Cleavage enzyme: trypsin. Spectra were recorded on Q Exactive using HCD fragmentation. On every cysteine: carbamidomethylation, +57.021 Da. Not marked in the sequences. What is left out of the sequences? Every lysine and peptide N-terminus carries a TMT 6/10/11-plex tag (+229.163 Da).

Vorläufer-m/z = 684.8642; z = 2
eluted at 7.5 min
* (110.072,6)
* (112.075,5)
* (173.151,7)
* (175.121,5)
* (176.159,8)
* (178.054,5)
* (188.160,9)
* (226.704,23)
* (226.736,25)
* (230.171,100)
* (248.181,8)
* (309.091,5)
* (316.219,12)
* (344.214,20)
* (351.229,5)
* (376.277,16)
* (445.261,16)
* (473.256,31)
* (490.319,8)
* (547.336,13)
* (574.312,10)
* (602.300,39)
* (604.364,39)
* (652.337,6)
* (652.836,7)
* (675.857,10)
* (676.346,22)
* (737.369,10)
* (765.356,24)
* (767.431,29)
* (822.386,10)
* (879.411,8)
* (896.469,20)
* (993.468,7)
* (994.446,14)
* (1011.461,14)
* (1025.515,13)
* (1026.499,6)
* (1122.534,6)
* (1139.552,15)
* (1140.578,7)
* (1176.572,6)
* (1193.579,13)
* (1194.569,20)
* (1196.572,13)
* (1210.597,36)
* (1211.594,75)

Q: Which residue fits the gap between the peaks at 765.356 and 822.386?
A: The difference is 57.030, which corresponds to glycine (G), residue mass 57.021.

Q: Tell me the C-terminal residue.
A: Lysine (K)

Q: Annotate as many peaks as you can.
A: 230.171 = cleaved tag | 316.219 = a1 | 344.214 = b1 | 376.277 = y1 | 445.261 = a2 | 473.256 = b2 | 490.319 = y2 | 547.336 = y3 | 574.312 = a3 | 602.300 = b3 | 604.364 = y4 | 675.857 = prec-H2O++ | 676.346 = prec-NH3++ | 737.369 = a4 | 765.356 = b4 | 767.431 = y5 | 822.386 = b5 | 879.411 = b6 | 896.469 = y6 | 1025.515 = y7

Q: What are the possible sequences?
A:
- NEEYGGNK (90%)

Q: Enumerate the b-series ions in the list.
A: b1, b2, b3, b4, b5 and b6.

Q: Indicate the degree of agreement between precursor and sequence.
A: The mass error is +3.8 ppm, as the calculated m/z is 684.8616.

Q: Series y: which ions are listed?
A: y1, y2, y3, y4, y5, y6 and y7.